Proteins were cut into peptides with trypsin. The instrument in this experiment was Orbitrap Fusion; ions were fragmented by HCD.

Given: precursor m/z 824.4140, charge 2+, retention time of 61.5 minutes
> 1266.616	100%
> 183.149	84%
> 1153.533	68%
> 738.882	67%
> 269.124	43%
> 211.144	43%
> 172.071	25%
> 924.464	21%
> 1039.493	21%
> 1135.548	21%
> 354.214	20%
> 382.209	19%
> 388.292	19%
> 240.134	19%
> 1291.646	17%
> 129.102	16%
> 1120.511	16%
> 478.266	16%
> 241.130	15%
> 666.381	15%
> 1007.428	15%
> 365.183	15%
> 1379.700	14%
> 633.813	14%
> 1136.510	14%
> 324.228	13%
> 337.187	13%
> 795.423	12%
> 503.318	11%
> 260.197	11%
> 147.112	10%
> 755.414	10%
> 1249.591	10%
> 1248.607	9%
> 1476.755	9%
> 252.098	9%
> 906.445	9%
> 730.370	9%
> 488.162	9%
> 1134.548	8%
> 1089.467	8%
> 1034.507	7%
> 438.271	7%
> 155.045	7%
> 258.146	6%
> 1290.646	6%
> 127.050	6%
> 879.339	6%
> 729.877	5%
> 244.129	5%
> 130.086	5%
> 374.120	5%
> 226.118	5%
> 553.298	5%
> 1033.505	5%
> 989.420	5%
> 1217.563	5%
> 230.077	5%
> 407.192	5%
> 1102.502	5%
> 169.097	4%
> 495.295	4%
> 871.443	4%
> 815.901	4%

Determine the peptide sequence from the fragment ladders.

The neutral mass is 1646.813 Da for the 2+ precursor at m/z 824.4140.

y-ion series, C-terminus onward, starting at 19.018 (water plus a proton):
y1 147.112: +128.094 = K
y2 260.197: +113.085 = L/I
y3 388.292: +128.095 = K
y4 503.318: +115.026 = D
y5 666.381: +163.063 = Y
y6 795.423: +129.042 = E
y7 924.464: +129.041 = E
y8 1039.493: +115.029 = D
y9 1153.533: +114.040 = N
y10 1266.616: +113.083 = L/I
y11 1379.700: +113.084 = L/I
y12 1476.755: +97.055 = P
Intact peptide (MH+) less the final y ion: 171.07 = a gap, perhaps G + N

The b series goes from the N-terminus, and its starting value is a proton (1.007):
b2 172.071: +171.064 = a gap, perhaps G + N
b3 269.124: +97.053 = P
b4 382.209: +113.085 = L/I
b5 495.295: +113.086 = L/I

These steps get as far as {171.064}PLLNDEEYDKLK, leaving the gaps open. L is written for L/I.

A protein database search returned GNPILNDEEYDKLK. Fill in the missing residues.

The gap of 171.064 is GN, calculated 171.064.
Its calculated mass is 1646.815 Da, and the precursor gives 1646.813.

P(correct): 0.99
Annotation: 1266.62 y10, 183.15 int(PI-CO), 1153.53 y9, 738.88 y12(2+), 269.12 b3, 211.14 int(PI), 172.07 b2, 924.46 y7, 1039.49 y8, 354.21 a4, 382.21 b4, 388.29 y3, 129.10 y1-H2O, 478.27 b5-NH3, 241.13 a3, 666.38 y5, 365.18 b4-NH3, 1379.70 y11, 633.81 y10(2+), 1136.51 y9-NH3, 324.23 int(PIL), 795.42 y6, 503.32 y4, 260.20 y2, 147.11 y1, 1249.59 y10-NH3, 1248.61 y10-H2O, 1476.76 y12, 252.10 b3-NH3, 730.37 y12-NH3(2+), 488.16 int(NDEE), 438.27 int(NPIL), 155.05 b2-NH3, 729.88 y12-H2O(2+), 244.13 int(DK), 130.09 y1-NH3, 374.12 int(DEE), 553.30 int(PILND), 230.08 int(ND), 407.19 int(YDK), 495.30 b5, 815.90 parent-NH3(2+)